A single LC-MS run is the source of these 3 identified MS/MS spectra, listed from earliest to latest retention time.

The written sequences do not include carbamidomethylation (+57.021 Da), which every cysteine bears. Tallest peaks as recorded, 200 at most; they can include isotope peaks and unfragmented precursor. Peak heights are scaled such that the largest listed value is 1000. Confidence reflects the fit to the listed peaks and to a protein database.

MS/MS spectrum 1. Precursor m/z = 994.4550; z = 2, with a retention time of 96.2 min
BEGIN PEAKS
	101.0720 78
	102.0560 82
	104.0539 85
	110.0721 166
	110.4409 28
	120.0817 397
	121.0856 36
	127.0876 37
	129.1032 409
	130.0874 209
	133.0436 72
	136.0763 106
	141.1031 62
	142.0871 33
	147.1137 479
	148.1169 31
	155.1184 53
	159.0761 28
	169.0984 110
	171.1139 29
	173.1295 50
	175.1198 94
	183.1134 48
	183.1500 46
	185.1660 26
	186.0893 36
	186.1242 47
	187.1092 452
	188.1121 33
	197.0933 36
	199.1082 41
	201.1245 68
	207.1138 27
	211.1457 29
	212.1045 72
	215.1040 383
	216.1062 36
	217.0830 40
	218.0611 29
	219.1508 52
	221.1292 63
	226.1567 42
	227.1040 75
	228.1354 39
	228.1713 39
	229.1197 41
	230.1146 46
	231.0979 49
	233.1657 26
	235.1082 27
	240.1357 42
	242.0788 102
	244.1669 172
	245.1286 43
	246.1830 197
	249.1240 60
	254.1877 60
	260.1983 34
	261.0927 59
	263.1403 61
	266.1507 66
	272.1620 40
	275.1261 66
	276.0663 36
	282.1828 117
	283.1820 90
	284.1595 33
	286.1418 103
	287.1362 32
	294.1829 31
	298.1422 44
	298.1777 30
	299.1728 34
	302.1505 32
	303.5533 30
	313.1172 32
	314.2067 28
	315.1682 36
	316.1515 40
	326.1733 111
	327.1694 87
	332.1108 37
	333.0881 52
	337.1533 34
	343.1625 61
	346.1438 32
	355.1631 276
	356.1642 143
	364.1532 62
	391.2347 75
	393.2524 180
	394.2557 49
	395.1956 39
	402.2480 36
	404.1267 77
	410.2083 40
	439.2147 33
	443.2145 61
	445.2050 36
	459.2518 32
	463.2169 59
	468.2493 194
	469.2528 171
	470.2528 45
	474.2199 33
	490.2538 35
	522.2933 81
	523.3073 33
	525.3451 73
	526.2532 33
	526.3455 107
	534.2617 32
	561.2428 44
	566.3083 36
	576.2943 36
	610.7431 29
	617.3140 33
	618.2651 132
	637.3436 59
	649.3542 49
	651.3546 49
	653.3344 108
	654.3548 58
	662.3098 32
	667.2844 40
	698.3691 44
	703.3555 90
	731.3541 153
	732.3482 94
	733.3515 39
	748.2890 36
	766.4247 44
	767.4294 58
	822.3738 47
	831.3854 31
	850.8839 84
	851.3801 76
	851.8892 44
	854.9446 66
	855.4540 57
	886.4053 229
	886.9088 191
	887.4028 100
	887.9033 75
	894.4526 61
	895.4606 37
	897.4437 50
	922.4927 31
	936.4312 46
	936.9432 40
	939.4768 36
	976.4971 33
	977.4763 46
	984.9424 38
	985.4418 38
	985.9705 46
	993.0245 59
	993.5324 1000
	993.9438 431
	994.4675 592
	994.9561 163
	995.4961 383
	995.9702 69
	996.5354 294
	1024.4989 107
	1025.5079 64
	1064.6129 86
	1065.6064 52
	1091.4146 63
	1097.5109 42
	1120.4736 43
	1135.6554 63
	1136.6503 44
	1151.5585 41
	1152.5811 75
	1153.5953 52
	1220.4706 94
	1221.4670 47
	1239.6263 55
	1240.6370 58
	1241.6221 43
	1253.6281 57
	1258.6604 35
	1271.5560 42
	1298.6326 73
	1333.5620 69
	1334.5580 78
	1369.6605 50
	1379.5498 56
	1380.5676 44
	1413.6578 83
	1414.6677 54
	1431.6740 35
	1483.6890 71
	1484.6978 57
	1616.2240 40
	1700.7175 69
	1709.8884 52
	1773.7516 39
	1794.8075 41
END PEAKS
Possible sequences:
  DVAGCDESKEEIMEFVK as its M+2 isotope (confidence 0.99)
Source protein: AAA family ATPase (AFG3, Q5AJC2); Location: 288-304
Explained peaks: 147.1137: y1 +K, 246.1830: y2 +V, 393.2524: y3 +F, 522.2933: y4 +E, 653.3344: y5 +M, 766.4247: y6 +I, 1024.4989: y8 +EE, 1152.5811: y9 +K, 1239.6263: y10 +S, 1483.6890: y12 +DE, 822.3738: y13^2 +C, 1700.7175: y14 +G, 850.8839: y14^2, 886.4053: y15^2 +A, 215.1040: b2 +DV, 286.1418: b3 +A, 343.1625: b4 +G, 1091.4146: b10, 1220.4706: b11 +E, 610.7431: b11^2, 1333.5620: b12 +I, 667.2844: b12^2, 129.1032: y1-18, 130.0874: y1-17, 228.1713: y2-18, 197.0933: b2-18, 187.1092: a2, 315.1682: a4, 984.9424: precursor-17^2, 228.1354: int VAG, 332.1108: int DES, 333.0881: int GCD, 404.1267: int AGCD, 474.2199: int ESKE, 102.0560: imm E, 104.0539: imm M, 120.0817: imm F, 133.0436: imm C(cam), 121.0856: imm F+i, 148.1169: y1+i, 188.1121: a2+i, 216.1062: b2+i, 394.2557: y3+i, 767.4294: y6+i, 851.3801: y14^2+i, 851.8892: y14^2+2i, 886.9088: y15^2+i, 887.4028: y15^2+2i, 887.9033: y15^2+3i, 985.4418: precursor-17^2+i, 1025.5079: y8+i, 1221.4670: b11+i, 1240.6370: y10+i, 1334.5580: b12+i, 1484.6978: y12+i

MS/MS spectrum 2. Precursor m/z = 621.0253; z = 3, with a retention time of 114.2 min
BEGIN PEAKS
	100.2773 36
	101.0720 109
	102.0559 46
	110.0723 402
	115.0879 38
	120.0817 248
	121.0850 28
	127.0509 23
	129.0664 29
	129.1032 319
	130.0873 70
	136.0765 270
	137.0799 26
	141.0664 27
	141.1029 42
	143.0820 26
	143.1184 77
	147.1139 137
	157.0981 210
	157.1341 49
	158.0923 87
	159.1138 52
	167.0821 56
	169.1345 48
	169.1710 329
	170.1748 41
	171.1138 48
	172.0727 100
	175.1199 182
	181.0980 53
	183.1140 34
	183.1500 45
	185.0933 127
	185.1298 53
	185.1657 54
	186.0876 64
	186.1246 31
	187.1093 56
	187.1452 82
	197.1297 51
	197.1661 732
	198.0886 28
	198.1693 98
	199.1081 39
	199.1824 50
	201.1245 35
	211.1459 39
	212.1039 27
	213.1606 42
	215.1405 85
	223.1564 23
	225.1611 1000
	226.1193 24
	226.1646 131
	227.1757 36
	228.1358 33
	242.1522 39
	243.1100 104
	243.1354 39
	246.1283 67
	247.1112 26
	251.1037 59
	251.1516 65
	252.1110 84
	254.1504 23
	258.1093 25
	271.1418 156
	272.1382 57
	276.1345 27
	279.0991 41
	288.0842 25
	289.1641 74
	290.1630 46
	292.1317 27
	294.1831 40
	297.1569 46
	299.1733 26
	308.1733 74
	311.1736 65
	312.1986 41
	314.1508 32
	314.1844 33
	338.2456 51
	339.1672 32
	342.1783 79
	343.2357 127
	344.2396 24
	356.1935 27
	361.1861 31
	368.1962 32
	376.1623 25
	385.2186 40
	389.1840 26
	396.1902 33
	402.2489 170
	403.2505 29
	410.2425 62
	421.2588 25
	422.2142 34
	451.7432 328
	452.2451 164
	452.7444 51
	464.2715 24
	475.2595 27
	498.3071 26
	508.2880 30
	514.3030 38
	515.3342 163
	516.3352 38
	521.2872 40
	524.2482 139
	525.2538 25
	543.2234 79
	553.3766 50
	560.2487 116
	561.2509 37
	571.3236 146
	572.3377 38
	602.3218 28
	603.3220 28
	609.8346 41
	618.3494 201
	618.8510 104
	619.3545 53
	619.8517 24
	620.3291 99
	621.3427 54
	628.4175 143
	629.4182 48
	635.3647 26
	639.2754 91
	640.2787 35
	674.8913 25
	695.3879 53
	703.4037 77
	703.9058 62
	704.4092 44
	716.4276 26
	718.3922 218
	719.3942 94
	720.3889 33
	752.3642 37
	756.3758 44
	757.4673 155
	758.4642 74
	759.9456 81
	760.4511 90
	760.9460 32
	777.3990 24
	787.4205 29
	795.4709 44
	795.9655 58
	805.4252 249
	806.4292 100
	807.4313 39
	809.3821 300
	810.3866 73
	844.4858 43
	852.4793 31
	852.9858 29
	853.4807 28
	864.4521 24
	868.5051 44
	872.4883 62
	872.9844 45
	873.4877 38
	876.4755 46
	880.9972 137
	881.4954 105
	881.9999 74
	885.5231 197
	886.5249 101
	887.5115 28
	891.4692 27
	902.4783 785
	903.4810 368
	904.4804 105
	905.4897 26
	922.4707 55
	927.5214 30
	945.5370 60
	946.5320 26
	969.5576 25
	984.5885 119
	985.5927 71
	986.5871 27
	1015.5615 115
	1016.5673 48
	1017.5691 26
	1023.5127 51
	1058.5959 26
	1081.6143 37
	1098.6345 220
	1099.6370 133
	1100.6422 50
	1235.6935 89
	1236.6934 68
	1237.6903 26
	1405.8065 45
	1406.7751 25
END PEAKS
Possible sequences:
  VGNALGLHNVQELILNR as its M+1 isotope (confidence 0.99)
Source protein: tRNA (Cytosine-5-)-methyltransferase (CAALFM_CR04300WA, A0A1D8PSR2); Location: 284-300
Explained peaks: 175.1199: y1 +R, 289.1641: y2 +N, 402.2489: y3 +L, 515.3342: y4 +I, 628.4175: y5 +L, 757.4673: y6 +E, 885.5231: y7 +Q, 984.5885: y8 +V, 1098.6345: y9 +N, 1235.6935: y10 +H, 618.3494: y10^2, 674.8913: y11^2 +L, 1405.8065: y12 +G, 703.4037: y12^2, 759.9456: y13^2 +L, 795.4709: y14^2 +A, 852.4793: y15^2 +N, 880.9972: y16^2 +G, 157.0981: b2 +VG, 271.1418: b3 +N, 342.1783: b4 +A, 876.4755: b9, 158.0923: y1-17, 272.1382: y2-17, 385.2186: y3-17, 498.3071: y4-17, 1081.6143: y9-17, 609.8346: y10-17^2, 872.4883: y16-17^2, 129.1032: a2, 314.1844: a4, 242.1522: int ALG, 243.1100: int GNA, 299.1733: int NAL, 308.1733: int GLH, 356.1935: int GNAL, 421.2588: int LGLH, 422.2142: int GLHN, 101.0720: imm Q, 102.0559: imm E, 110.0723: imm H, 403.2505: y3+i, 516.3352: y4+i, 618.8510: y10^2+i, 619.3545: y10^2+2i, 619.8517: y10^2+3i, 629.4182: y5+i, 703.9058: y12^2+i, 704.4092: y12^2+2i, 758.4642: y6+i, 760.4511: y13^2+i, 760.9460: y13^2+2i, 795.9655: y14^2+i, 852.9858: y15^2+i, 853.4807: y15^2+2i, 872.9844: y16-17^2+i, 873.4877: y16-17^2+2i, 881.4954: y16^2+i, 881.9999: y16^2+2i, 886.5249: y7+i, 985.5927: y8+i, 1099.6370: y9+i, 1100.6422: y9+2i, 1236.6934: y10+i, 1237.6903: y10+2i

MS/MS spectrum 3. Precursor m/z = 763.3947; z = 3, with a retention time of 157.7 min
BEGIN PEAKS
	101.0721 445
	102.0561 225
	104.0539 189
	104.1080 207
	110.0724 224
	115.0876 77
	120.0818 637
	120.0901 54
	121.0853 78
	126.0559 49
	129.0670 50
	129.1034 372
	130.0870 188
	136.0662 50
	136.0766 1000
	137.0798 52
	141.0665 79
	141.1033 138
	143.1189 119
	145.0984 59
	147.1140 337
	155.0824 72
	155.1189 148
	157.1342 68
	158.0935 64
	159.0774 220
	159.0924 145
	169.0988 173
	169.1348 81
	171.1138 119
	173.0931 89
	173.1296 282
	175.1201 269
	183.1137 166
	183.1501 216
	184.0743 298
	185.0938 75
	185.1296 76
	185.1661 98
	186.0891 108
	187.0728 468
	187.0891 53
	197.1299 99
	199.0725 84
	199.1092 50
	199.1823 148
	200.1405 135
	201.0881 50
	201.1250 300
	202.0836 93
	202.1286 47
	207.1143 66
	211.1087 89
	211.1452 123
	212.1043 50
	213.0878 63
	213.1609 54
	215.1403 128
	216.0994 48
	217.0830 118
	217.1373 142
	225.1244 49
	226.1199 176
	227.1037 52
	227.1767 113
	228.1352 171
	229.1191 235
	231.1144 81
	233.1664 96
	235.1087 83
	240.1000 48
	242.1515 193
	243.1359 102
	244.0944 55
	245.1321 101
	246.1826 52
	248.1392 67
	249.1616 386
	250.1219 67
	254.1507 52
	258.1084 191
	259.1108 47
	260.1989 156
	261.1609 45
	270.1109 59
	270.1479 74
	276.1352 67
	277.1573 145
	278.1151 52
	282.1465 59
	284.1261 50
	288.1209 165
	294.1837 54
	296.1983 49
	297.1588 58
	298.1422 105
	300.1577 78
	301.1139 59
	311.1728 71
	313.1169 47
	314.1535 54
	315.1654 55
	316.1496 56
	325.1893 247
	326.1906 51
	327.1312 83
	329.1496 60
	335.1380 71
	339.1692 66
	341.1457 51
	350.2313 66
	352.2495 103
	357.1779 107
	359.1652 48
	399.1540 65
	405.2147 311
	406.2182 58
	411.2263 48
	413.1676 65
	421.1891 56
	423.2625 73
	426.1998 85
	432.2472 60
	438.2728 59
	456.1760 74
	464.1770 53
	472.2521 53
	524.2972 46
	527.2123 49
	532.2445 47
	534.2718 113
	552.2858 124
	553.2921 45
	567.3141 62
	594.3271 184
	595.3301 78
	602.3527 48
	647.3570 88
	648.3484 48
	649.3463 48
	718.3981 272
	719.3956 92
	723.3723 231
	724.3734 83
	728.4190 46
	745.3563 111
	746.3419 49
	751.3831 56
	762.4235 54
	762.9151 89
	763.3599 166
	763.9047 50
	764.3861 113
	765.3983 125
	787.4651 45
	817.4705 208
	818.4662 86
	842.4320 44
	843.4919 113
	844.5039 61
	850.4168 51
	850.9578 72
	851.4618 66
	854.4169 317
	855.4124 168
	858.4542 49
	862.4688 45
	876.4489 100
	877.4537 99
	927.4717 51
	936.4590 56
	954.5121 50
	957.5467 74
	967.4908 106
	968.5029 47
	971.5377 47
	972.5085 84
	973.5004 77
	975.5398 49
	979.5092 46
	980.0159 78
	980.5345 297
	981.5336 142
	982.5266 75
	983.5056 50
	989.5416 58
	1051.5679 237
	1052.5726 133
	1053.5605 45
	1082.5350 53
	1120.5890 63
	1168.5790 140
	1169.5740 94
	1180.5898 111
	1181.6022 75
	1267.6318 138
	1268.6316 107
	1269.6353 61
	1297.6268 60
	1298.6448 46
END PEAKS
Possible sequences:
  YLQFPINLESNLMEGNYIK as its M+2 isotope (confidence 0.98)
Source protein: Proteasome regulatory particle lid subunit (RPN12, Q59SD0); Location: 146-164
Explained peaks: 147.1140: y1 +K, 260.1989: y2 +I, 423.2625: y3 +Y, 594.3271: y5 +GN, 723.3723: y6 +E, 854.4169: y7 +M, 967.4908: y8 +L, 1168.5790: y10 +SN, 1297.6268: y11 +E, 277.1573: b2 +YL, 405.2147: b3 +Q, 552.2858: b4 +F, 649.3463: b5 +P, 989.5416: b8 +INL, 129.1034: y1-18, 130.0870: y1-17, 534.2718: b4-18, 858.4542: b7-18, 971.5377: b8-18, 249.1616: a2, 301.1139: int EGN, 325.1893: int PIN, 335.1380: int GNY, 339.1692: int NLE-18, 357.1779: int NLE, 438.2728: int PINL, 567.3141: int PINLE, 101.0721: imm Q, 102.0561: imm E, 104.0539: imm M, 120.0818: imm F, 136.0766: imm Y, 121.0853: imm F+i, 137.0798: imm Y+i, 326.1906: int PIN+i, 406.2182: b3+i, 553.2921: b4+i, 595.3301: y5+i, 724.3734: y6+i, 968.5029: y8+i, 1169.5740: y10+i

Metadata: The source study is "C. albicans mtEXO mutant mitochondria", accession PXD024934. Species of origin: Candida albicans. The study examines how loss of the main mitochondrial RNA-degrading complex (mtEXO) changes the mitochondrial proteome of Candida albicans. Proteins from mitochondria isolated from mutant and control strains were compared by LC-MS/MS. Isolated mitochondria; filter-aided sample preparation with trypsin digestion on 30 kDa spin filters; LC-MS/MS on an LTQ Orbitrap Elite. Conditions of this sample: material: isolated mitochondria; extract: FASP trypsin digest. Protein cleavage by trypsin. Spectra from LTQ Orbitrap Elite, fragmentation method HCD.